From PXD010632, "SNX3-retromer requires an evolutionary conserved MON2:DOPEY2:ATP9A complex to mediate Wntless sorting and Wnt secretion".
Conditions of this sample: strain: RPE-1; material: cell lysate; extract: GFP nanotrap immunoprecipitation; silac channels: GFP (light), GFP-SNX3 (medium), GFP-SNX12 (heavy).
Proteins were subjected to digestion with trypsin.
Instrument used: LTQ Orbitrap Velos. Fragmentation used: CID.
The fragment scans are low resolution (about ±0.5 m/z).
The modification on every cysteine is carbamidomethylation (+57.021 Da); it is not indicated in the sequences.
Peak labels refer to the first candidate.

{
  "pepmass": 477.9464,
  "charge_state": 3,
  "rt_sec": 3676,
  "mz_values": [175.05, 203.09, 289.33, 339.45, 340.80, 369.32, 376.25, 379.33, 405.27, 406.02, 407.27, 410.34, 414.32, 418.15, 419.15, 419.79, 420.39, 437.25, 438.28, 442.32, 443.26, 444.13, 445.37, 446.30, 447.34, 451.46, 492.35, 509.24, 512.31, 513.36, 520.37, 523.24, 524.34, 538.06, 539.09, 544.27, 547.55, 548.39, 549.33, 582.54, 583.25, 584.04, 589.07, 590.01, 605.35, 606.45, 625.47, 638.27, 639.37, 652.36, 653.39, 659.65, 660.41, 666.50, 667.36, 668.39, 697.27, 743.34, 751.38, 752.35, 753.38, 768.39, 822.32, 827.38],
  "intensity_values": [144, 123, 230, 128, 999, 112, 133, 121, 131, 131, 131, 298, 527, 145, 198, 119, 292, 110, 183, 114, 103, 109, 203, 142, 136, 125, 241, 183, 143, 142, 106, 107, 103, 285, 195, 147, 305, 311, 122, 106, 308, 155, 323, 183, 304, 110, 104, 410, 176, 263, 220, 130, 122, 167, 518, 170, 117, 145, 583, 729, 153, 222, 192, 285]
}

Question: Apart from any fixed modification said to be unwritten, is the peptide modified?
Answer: Yes. Reportable: a heavy SILAC label on K2 and a heavy SILAC label on K12.

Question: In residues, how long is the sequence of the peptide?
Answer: A total of 12 residues.

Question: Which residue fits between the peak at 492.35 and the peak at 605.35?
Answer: The interval measures 113.00 and matches leucine or isoleucine (L/I), residue mass 113.08.

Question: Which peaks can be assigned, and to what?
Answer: y_4 (410.34); y_6 +EQ (667.36); y_7 +C (827.38); y_7^2 (414.32); b_4 (492.35); b_5 +I (605.35); b_9^2 (547.55); b_10^2 +A (583.25); b_5 M+1 (606.45); y_6 M+1 (668.39)

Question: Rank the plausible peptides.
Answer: LK[Label:13C(6)15N(2)]EIICEQAAIK[Label:13C(6)15N(2)]
How sure: 99%